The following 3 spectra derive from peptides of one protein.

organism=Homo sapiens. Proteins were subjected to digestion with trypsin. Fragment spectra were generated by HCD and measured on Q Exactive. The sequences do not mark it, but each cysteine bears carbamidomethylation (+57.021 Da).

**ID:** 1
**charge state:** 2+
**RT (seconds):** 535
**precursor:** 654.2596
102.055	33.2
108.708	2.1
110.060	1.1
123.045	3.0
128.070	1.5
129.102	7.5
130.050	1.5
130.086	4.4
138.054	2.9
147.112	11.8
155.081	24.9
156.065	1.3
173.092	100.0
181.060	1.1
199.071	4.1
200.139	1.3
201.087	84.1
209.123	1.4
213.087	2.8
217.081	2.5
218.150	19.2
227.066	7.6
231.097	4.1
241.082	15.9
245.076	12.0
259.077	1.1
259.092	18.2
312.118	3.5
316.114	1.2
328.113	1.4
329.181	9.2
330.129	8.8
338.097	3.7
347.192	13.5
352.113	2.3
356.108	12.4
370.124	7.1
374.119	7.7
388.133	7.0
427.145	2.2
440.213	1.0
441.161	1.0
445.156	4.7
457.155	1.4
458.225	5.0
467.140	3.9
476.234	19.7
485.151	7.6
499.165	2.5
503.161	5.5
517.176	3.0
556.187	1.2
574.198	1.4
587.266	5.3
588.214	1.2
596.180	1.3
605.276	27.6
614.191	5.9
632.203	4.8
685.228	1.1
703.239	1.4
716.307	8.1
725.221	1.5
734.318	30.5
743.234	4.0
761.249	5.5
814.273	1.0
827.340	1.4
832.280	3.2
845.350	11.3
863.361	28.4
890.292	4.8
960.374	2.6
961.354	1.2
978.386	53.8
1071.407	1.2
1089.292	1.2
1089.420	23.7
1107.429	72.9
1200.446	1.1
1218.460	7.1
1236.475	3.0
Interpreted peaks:
147.112	y1 +K
218.150	y2 +A
347.192	y3 +E
476.234	y4 +E
605.276	y5 +E
734.318	y6 +E
863.361	y7 +E
978.386	y8 +D
1107.429	y9 +E
1236.475	y10 +E
201.087	b2 +AE
330.129	b3 +E
445.156	b4 +D
574.198	b5 +E
703.239	b6 +E
832.280	b7 +E
129.102	y1-H2O
130.086	y1-NH3
200.139	y2-H2O
329.181	y3-H2O
458.225	y4-H2O
587.266	y5-H2O
716.307	y6-H2O
845.350	y7-H2O
960.374	y8-H2O
961.354	y8-NH3
1089.420	y9-H2O
1218.460	y10-H2O
312.118	b3-H2O
427.145	b4-H2O
556.187	b5-H2O
685.228	b6-H2O
814.273	b7-H2O
173.092	a2
217.081	int. ED-CO
227.066	int. ED-H2O
231.097	int. EE-CO
241.082	int. EE-H2O
245.076	int. ED
259.092	int. EE
356.108	int. EED-H2O
370.124	int. EEE-H2O
374.119	int. EED
388.133	int. EEE
503.161	int. EEDE
517.176	int. EEEE
102.055	Imm-E
Candidate peptides:
- AEEDEEEEEAK (confidence 0.99)

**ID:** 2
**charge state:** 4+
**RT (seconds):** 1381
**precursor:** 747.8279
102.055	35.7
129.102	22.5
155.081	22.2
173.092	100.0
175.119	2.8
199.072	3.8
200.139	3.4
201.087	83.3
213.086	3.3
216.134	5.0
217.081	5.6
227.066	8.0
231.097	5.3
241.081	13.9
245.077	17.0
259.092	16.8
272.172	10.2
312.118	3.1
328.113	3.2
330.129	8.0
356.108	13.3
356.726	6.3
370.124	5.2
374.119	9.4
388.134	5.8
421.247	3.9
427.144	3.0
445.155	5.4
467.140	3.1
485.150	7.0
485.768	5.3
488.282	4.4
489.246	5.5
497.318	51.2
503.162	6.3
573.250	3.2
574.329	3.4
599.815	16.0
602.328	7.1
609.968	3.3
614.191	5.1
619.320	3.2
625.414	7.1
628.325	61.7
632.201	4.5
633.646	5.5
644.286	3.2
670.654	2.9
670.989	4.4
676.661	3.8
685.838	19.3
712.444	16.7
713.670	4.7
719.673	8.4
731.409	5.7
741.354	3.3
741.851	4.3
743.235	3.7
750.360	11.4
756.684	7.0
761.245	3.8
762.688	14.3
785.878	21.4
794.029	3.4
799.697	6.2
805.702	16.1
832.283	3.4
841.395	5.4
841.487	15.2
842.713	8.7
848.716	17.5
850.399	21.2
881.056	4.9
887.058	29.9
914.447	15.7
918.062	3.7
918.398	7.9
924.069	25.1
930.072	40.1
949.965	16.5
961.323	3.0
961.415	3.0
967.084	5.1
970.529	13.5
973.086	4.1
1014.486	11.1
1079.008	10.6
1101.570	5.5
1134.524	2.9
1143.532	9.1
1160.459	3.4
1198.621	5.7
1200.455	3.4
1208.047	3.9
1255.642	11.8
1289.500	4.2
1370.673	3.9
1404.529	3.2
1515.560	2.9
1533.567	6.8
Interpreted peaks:
175.119	y1 +R
272.172	y2 +P
497.318	y4 +PK
625.414	y5 +K
712.444	y6 +S
356.726	y6++
841.487	y7 +E
421.247	y7++
970.529	y8 +E
485.768	y8++
1101.570	y9 +M
1198.621	y10 +P
599.815	y10++
1255.642	y11 +G
628.325	y11++
1370.673	y12 +D
685.838	y12++
750.360	y13++ +E
785.878	y14++ +A
850.399	y15++ +E
914.447	y16++ +K
609.968	y16+++
949.965	y17++ +A
633.646	y17+++
1014.486	y18++ +E
676.661	y18+++
1079.008	y19++ +E
719.673	y19+++
1143.532	y20++ +E
762.688	y20+++
1208.047	y21++ +E
805.702	y21+++
848.716	y22+++ +E
887.058	y23+++ +D
930.072	y24+++ +E
973.086	y25+++ +E
201.087	b2 +AE
330.129	b3 +E
445.155	b4 +D
832.283	b7 +EEE
961.323	b8 +E
1289.500	b11 +EAK
619.320	y11-H2O++
741.354	y13-H2O++
741.851	y13-NH3++
841.395	y15-H2O++
1134.524	y20-H2O++
312.118	b3-H2O
427.144	b4-H2O
173.092	a2
155.081	int. GP
199.072	int. ES-H2O
200.139	int. AK
216.134	int. SK
217.081	int. ES
227.066	int. ED-H2O
231.097	int. EE-CO
241.081	int. EE-H2O
245.077	int. ED
259.092	int. EE
356.108	int. EED-H2O
370.124	int. EEE-H2O
374.119	int. EED
388.134	int. EEE
503.162	int. EEDE
102.055	Imm-E
Candidate peptides:
- AEEDEEEEEAKEAEDGPMEESKPKPR (confidence 0.99)

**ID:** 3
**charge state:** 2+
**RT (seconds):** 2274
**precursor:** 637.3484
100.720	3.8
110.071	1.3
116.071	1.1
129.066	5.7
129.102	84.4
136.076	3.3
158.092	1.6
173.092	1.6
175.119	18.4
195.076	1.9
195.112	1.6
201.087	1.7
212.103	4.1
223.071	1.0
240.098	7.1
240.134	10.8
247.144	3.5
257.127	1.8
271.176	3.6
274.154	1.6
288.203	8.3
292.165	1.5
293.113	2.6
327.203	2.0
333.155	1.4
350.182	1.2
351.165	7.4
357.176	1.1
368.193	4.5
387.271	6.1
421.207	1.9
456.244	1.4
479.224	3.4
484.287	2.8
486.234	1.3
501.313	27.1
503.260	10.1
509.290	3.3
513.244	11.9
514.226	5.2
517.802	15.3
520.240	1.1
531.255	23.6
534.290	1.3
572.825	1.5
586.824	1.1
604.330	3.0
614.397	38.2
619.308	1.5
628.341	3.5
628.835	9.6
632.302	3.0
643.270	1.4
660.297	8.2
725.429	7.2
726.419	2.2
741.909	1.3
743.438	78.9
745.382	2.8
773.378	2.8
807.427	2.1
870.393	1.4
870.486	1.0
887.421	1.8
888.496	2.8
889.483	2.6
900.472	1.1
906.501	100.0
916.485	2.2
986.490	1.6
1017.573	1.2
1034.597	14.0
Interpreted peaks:
175.119	y1 +R
288.203	y2 +L
387.271	y3 +V
501.313	y4 +N
614.397	y5 +I
743.438	y6 +E
906.501	y7 +Y
1034.597	y8 +K
517.802	y8++
240.098	b2 +(pyro)-QQ
368.193	b3 +K
531.255	b4 +Y
660.297	b5 +E
773.378	b6 +I
887.421	b7 +N
986.490	b8 +V
158.092	y1-NH3
271.176	y2-NH3
484.287	y4-NH3
725.429	y6-H2O
726.419	y6-NH3
888.496	y7-H2O
889.483	y7-NH3
1017.573	y8-NH3
509.290	y8-NH3++
572.825	y9-H2O++
223.071	b2-NH3
350.182	b3-H2O
351.165	b3-NH3
513.244	b4-H2O
514.226	b4-NH3
643.270	b5-NH3
870.393	b7-NH3
212.103	a2
503.260	a4
632.302	a5
745.382	a6
628.341	precursor-H2O++
628.835	precursor-NH3++
292.165	int. KY
293.113	int. YE
327.203	int. INV
357.176	int. EIN
421.207	int. KYE
456.244	int. EINV
520.240	int. YEIN
534.290	int. KYEI
136.076	Imm-Y
Candidate peptides:
- (pyro)-QQKYEINVLR (confidence 0.99)

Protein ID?
Troponin T, cardiac muscle (TNNT2, P45379).

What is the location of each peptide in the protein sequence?
AEEDEEEEEAK (53-63), AEEDEEEEEAKEAEDGPMEESKPKPR (53-78), QQKYEINVLR (266-275).

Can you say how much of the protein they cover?
12%, that is 36 of 298 residues.